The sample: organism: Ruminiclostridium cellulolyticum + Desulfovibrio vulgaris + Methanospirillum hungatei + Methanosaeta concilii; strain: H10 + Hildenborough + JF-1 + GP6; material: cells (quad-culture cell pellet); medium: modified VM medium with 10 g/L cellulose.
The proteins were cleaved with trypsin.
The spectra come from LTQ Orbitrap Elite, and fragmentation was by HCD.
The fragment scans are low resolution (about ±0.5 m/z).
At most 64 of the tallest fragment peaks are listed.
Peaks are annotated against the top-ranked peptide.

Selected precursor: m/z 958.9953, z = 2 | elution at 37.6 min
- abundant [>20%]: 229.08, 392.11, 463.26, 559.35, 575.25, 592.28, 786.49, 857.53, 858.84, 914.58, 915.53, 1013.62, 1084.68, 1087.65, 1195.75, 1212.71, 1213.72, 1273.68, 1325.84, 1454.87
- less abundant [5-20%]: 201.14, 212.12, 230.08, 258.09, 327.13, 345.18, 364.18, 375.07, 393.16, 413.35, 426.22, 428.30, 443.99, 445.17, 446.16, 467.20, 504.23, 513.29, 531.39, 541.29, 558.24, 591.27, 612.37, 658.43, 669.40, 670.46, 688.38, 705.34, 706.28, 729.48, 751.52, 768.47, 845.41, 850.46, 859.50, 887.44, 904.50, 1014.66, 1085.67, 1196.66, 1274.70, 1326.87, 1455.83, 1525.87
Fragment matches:
559.35 → y5+
658.43 → y6+
729.48 → y7+
786.49 → y8+
857.53 → y9+
914.58 → y10+
1013.62 → y11+
1084.68 → y12+
1212.71 → y13+
1325.84 → y14+
1454.87 → y15+
1525.87 → y16+
229.08 → b2+
392.11 → b3+
463.26 → b4+
592.28 → b5+
705.34 → b6+
904.50 → b8+
428.30 → y4-NH3+
541.29 → y5-H2O+
768.47 → y8-H2O+
212.12 → b2-NH3+
446.16 → b4-NH3+
575.25 → b5-NH3+
688.38 → b6-NH3+
887.44 → b8-NH3+
201.14 → a2+
364.18 → a3+
445.17 → b4-H2O+ or y4+
393.16 → b3+ 13C
915.53 → y10+ 13C
1014.66 → y11+ 13C
1085.67 → y12+ 13C
1213.72 → y13+ 13C
1326.87 → y14+ 13C
1455.83 → y15+ 13C
Shortlist:
  NNYAEIQAVGAGAVNQAVK - 99%
Modifications: none; Formula: C82H133N25O28; Theoretical neutral mass: 1915.9752 Da; Error: +0.4 ppm; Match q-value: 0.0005; Species: Ruminiclostridium cellulolyticum